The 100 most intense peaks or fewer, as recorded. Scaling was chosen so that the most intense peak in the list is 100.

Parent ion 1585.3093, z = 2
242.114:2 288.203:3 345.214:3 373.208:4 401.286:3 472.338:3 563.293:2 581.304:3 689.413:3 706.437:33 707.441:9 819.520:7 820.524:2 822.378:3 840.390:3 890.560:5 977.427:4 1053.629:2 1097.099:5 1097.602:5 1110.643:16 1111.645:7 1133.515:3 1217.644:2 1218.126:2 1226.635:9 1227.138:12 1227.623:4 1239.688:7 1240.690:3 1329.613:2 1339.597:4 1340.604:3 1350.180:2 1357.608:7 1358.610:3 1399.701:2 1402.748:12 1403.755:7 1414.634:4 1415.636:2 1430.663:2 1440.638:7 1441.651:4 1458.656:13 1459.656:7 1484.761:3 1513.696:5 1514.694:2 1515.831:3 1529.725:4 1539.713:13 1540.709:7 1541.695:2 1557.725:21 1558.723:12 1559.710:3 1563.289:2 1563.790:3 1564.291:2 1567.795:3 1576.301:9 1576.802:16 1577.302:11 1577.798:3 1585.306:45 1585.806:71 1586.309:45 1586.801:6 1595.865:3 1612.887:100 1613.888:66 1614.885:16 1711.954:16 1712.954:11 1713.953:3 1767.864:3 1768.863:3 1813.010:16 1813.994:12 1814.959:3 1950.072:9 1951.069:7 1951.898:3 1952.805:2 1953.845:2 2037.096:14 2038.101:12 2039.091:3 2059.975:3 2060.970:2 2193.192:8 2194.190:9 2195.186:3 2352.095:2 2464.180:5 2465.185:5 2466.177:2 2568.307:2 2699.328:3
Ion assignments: {"288.203": "y2", "401.286": "y3", "706.437": "y6", "819.520": "y7", "890.560": "y8", "1053.629": "y9", "1110.643": "y10", "1239.688": "y11", "1402.748": "y12", "1515.831": "y13", "1612.887": "y14", "1711.954": "y15", "1813.010": "y16", "1950.072": "y17", "2037.096": "y18", "2193.192": "y20", "1097.099": "y20++", "1226.635": "y23++", "373.208": "b4", "977.427": "b10", "1133.515": "b12", "1357.608": "b14", "1458.656": "b15", "1557.725": "b16", "1767.864": "b18", "2059.975": "b20", "2464.180": "b24", "689.413": "y6-NH3", "1595.865": "y14-NH3", "1217.644": "y23-H2O++", "1218.126": "y23-NH3++", "242.114": "b3-H2O", "1339.597": "b14-H2O", "1440.638": "b15-H2O", "1539.713": "b16-H2O", "345.214": "a4", "1329.613": "a14", "1430.663": "a15", "1529.725": "a16", "1576.301": "p-H2O++", "1585.306": "p++", "707.441": "y6 M+1", "820.524": "y7 M+1", "1097.602": "y20++ M+1", "1111.645": "y10 M+1", "1227.138": "y23++ M+1", "1240.690": "y11 M+1", "1340.604": "b14-H2O M+1", "1358.610": "b14 M+1", "1403.755": "y12 M+1", "1441.651": "b15-H2O M+1", "1459.656": "b15 M+1", "1540.709": "b16-H2O M+1", "1558.723": "b16 M+1", "1576.802": "p-H2O++ M+1", "1577.302": "p-H2O++ M+2", "1577.798": "p-H2O++ M+3", "1585.806": "p++ M+1", "1586.309": "p++ M+2", "1586.801": "p++ M+3", "1613.888": "y14 M+1", "1614.885": "y14 M+2", "1712.954": "y15 M+1", "1713.953": "y15 M+2", "1768.863": "b18 M+1", "1951.069": "y17 M+1", "2038.101": "y18 M+1", "2039.091": "y18 M+2", "2060.970": "b20 M+1", "2194.190": "y20 M+1", "2195.186": "y20 M+2", "2465.185": "b24 M+1", "2466.177": "b24 M+2"}
Top hit: TTGIVMDSGDGVSHTVPIYEGYALPHAILR
Estimated probability: 99%
Alternatives: none
Modifications: none
Elemental formula: C141H221N37O44S
Monoisotopic mass: 3168.5914 Da
Cleavages seen: 18 of 29
Order not shown by the fragments: T1-I4, V5-D7, S8-D10, G11-V12, P25-A27, L29-R30

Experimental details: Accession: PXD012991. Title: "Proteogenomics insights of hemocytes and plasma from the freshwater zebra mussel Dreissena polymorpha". Sample origin: Dreissena polymorpha. enzyme=trypsin. Spectra were acquired on Q Exactive.